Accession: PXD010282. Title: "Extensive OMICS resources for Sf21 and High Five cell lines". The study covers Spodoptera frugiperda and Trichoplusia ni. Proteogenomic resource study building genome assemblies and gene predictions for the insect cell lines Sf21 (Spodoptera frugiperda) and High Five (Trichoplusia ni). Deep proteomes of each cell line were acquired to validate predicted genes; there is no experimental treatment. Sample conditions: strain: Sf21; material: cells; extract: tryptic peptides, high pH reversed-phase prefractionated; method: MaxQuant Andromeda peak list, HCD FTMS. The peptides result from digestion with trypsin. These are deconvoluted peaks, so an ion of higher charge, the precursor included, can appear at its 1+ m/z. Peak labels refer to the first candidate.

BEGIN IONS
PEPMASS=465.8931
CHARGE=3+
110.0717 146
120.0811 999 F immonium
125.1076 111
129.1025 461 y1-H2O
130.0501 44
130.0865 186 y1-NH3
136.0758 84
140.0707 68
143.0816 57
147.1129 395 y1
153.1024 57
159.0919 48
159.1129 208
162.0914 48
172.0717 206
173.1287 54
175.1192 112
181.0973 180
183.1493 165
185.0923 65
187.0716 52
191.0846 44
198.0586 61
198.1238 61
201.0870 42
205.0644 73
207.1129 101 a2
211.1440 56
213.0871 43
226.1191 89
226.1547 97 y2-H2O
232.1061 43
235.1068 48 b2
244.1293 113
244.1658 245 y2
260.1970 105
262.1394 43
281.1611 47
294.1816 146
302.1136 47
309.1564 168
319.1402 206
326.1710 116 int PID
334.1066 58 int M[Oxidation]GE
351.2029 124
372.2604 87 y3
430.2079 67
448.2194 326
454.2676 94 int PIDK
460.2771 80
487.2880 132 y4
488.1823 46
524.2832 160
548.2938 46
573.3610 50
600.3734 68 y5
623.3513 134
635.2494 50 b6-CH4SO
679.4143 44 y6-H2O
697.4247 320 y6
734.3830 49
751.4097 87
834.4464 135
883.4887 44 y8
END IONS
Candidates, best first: {"FSMM[Oxidation]GEPIDKPK": "possible, 60%", "FSM[Oxidation]MGEPIDKPK": "possible, 40%"}